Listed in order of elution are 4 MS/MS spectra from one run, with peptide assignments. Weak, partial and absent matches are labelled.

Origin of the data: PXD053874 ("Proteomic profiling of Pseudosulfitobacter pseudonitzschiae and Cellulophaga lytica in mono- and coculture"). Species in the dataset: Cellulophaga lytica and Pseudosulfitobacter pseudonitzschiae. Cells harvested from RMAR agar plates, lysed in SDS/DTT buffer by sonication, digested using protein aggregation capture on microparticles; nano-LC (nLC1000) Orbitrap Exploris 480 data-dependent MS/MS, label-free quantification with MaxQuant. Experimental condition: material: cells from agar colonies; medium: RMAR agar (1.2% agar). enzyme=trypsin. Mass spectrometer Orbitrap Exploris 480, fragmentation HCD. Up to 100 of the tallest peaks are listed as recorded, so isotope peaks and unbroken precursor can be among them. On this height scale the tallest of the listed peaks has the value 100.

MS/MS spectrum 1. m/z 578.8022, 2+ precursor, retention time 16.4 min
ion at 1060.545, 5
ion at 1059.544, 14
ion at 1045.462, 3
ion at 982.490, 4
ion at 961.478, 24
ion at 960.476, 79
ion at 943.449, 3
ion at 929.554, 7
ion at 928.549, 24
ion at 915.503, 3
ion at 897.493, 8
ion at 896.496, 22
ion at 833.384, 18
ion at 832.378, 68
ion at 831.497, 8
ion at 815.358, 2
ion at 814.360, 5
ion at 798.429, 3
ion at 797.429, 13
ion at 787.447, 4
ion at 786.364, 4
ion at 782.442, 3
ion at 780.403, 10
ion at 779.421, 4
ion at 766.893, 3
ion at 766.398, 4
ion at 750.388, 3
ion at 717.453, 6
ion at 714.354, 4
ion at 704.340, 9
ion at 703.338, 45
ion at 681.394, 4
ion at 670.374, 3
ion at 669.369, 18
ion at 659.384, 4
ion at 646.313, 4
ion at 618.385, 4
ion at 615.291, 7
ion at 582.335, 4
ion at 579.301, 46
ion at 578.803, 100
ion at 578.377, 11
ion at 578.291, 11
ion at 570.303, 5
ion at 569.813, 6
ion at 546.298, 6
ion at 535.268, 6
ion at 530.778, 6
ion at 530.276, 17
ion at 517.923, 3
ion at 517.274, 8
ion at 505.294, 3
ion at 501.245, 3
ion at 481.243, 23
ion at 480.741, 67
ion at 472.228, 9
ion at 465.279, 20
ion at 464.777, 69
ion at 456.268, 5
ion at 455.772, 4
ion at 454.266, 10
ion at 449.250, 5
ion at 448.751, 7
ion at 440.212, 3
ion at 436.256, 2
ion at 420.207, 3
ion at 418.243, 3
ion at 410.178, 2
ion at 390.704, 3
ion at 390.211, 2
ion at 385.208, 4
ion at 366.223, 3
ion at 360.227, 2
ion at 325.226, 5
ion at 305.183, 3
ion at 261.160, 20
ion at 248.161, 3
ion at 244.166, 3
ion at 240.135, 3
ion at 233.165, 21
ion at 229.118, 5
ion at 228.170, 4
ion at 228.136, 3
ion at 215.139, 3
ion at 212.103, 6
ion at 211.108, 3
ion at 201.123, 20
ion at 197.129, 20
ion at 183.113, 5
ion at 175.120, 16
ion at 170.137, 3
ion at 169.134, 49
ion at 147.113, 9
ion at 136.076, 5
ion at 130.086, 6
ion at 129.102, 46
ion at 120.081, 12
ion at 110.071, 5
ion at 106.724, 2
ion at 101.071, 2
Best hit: no confident match

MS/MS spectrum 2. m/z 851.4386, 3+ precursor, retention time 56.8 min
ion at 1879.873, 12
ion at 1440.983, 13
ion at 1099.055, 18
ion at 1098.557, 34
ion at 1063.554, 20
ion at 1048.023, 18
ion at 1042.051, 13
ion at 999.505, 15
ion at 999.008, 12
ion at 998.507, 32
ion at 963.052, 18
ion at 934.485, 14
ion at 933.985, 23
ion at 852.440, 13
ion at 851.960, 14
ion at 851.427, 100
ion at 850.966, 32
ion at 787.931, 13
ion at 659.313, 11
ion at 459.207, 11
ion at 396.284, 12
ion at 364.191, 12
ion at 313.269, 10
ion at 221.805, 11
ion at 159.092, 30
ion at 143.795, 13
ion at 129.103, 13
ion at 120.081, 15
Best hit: LGWTVEYELADLVKDMVQSDLK
Est. probability: 90%
Matched intensity: 41% | Taxon: Cellulophaga lytica
Explained peaks:
m/z 129.103: y1-H2O
m/z 159.092: imm. W
m/z 787.931: y14(2+)
m/z 933.985: y16(2+)
m/z 934.485: y16(2+)+i
m/z 998.507: y17(2+)
m/z 999.008: y17(2+)+i
m/z 999.505: y17(2+)+2i
m/z 1063.554: y9
m/z 1098.557: y19(2+)
m/z 1099.055: y19(2+)+i

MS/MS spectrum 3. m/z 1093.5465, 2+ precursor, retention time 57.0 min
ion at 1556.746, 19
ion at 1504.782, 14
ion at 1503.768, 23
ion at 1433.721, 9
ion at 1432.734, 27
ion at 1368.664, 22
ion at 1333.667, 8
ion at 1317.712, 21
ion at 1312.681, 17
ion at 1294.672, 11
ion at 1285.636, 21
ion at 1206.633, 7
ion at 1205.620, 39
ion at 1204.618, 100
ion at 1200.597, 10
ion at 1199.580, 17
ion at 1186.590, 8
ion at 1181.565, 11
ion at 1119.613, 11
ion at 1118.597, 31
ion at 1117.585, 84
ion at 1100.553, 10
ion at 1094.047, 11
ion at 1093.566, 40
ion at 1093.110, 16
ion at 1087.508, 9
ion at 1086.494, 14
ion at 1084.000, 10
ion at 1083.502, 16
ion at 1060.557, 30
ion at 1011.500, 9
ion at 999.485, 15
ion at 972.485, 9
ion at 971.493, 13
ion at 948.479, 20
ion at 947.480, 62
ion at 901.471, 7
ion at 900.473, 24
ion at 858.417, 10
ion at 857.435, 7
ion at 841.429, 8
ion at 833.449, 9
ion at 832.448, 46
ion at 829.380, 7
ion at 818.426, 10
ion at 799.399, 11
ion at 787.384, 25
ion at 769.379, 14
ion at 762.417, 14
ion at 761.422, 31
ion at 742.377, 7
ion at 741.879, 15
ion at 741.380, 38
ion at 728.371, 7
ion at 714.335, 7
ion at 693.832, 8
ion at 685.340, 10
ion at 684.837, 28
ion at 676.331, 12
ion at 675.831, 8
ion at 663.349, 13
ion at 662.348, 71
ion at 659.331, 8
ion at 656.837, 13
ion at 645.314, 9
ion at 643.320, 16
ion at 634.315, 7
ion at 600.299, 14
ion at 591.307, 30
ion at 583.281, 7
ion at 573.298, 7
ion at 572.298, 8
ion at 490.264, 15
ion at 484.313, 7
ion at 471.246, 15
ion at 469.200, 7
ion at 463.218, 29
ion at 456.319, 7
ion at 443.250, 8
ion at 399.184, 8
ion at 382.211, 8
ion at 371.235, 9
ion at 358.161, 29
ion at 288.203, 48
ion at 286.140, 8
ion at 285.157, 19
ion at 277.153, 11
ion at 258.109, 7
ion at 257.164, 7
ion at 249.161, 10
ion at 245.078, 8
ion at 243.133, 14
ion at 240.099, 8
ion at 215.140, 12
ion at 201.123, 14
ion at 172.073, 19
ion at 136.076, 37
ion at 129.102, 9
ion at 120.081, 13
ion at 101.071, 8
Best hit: LSIGIEDENDLIEDLEQAIG
Est. probability: 90%
Matched intensity: 8% | Taxon: Cellulophaga lytica
Explained peaks:
m/z 101.071: imm. Q
m/z 201.123: b2
m/z 371.235: b4
m/z 456.319: a5
m/z 484.313: b5
m/z 728.371: b7
m/z 857.435: b8
m/z 1086.494: b10
m/z 1181.565: b11-H2O
m/z 1199.580: b11
m/z 1294.672: b12-H2O
m/z 1312.681: b12
m/z 1556.746: b14

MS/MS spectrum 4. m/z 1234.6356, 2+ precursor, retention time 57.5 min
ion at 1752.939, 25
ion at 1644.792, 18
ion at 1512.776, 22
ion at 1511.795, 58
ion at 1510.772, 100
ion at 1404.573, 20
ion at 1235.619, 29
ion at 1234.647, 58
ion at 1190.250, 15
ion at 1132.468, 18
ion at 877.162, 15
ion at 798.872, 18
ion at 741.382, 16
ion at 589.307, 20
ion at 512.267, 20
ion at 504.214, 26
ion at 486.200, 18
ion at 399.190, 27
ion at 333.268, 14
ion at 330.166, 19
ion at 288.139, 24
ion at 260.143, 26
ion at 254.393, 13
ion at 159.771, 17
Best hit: C[+71.0371]ISELVELPIDTLTEFFNSVK
Est. probability: 90%
Taxon: Cellulophaga lytica
Explained peaks:
m/z 260.143: a2
m/z 288.139: b2
m/z 330.166: internal-ISE
m/z 486.200: b4-H2O
m/z 504.214: b4
m/z 741.382: y6
m/z 1234.647: p(2+)
m/z 1510.772: y13
m/z 1752.939: y15